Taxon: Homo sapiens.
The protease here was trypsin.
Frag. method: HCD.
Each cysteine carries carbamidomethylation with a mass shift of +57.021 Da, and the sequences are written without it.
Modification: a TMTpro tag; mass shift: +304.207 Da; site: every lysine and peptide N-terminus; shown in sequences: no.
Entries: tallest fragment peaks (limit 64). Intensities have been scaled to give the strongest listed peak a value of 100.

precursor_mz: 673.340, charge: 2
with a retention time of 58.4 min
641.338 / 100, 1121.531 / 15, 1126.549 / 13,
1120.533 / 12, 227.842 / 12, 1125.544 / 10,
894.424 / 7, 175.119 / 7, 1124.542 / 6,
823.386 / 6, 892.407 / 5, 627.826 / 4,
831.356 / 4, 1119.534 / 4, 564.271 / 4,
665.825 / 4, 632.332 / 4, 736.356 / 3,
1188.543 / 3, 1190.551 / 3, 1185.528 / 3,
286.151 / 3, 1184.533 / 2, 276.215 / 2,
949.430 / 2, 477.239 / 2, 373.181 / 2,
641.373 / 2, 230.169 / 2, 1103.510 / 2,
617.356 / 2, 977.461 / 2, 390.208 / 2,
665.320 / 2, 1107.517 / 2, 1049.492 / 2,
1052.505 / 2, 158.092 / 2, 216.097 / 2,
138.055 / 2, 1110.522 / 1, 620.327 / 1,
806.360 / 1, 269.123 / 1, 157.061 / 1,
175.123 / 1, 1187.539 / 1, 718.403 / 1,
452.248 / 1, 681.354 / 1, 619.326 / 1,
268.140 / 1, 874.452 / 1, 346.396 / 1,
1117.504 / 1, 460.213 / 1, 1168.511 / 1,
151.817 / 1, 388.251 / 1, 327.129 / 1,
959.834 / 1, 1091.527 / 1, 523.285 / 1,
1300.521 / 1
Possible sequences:
* M[Oxidation]ASATSSSQR (high)
PTMs: oxidation on M1
Elemental formula: C46[13C]7H93N15[15N]2O21S
Matched intensity: 50%
Bonds covered: 8 of 9
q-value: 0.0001
Protein: E3 ubiquitin-protein ligase UHRF1 (UHRF1, Q96T88)
Neutral mass: 1344.665 Da
Order not shown by the fragments: S8-Q9
Peak labels:
y1-NH3	158.09
y1	175.12
y2-NH3	286.15
y3-NH3	373.18
y3	390.21
b1	452.25
y4-NH3	460.21
y4	477.24
b2	523.29
y5	564.27
b4-CH4SO	617.36
parent-CH4SO(2+)	641.34
y6	665.32
b4	681.35
b5-CH4SO	718.40
y7	736.36
y8-NH3	806.36
y8	823.39
y9	894.42